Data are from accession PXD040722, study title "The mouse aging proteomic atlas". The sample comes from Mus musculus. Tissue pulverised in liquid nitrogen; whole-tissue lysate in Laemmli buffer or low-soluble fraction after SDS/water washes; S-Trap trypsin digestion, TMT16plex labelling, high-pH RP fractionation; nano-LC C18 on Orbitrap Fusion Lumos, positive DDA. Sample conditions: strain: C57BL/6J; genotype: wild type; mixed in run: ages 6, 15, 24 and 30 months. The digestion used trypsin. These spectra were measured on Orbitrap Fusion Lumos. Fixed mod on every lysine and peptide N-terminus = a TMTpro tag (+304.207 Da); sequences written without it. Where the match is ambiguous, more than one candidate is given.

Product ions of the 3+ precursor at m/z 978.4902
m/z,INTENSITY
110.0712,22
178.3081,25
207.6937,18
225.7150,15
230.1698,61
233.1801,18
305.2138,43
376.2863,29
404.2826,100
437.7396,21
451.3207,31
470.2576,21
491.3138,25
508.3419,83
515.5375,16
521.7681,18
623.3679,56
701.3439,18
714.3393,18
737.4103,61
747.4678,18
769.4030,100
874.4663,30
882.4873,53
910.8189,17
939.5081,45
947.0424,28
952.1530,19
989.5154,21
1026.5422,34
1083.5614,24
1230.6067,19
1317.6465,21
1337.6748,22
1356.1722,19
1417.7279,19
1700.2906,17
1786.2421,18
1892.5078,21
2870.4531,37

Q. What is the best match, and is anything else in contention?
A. VSYDLGSGM(+15.99)TSVVSNQNHNDGK
Match confidence: 99%

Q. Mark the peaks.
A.
110.0712,immonium H
305.2138,intact tag
376.2863,a1
404.2826,b1
437.7396,y5^2
451.3207,y1
491.3138,b2
508.3419,y2
623.3679,y3
737.4103,y4
769.4030,b4
874.4663,y5
882.4873,b5
939.5081,b6
1026.5422,b7
1083.5614,b8
1230.6067,b9
1317.6465,y9

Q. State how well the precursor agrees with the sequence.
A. The expected m/z is 978.4900, making the error +0.2 ppm.